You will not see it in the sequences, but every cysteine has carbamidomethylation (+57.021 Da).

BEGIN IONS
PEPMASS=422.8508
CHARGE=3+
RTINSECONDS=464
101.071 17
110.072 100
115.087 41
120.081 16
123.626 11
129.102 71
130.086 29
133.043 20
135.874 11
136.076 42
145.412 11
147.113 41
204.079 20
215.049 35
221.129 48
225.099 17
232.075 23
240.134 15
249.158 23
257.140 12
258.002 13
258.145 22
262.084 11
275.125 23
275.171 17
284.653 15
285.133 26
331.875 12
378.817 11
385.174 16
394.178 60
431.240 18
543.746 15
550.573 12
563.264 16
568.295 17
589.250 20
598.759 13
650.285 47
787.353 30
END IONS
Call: ACTFHSCQQK
Assignment confidence: 99%
Chemical formula: C51H79N17O17S2; Theoretical neutral mass: 1265.5281 Da; Intensity explained: 62%; Order not fixed by the main ion series: A1-C2, T3-F4, C7-Q8
What each peak is:
mz,ion
101.071,immonium Q
110.072,immonium H
120.081,immonium F
129.102,y1-H2O
130.086,y1-NH3
133.043,immonium C(cam)
147.113,y1
204.079,a2
225.099,int HS
232.075,b2
257.140,int FH-CO
258.145,y2-NH3
262.084,int CT
275.171,y2
285.133,int FH
385.174,y6-H2O++
394.178,y6++
563.264,y4
589.250,y9-H2O++
650.285,y5
787.353,y6

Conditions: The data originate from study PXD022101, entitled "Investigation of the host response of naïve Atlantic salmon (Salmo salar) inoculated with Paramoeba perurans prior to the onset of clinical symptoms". Organism(s): Salmo salar. Sample conditions: material: blood serum. Cleavage enzyme: trypsin. Fragmentation was carried out by HCD, with Q Exactive as the instrument.